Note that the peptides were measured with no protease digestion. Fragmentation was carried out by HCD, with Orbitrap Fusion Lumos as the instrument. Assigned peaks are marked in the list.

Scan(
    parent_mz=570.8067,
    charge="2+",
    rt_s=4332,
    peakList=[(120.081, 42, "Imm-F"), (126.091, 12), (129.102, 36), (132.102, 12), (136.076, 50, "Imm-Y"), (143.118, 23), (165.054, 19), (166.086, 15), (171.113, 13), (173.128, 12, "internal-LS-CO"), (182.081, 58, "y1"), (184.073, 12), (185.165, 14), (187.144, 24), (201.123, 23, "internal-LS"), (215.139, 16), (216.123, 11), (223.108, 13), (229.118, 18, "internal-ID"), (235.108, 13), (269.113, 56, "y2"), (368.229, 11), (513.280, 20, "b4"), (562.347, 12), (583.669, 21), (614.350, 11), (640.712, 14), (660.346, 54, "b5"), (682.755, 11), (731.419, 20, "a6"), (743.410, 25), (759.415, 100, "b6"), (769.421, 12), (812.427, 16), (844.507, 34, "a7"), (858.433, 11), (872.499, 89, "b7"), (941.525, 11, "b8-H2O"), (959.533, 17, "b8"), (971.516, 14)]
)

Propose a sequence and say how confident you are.
RQIDFVLSY 0.99

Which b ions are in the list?
b4, b5, b6, b7 and b8.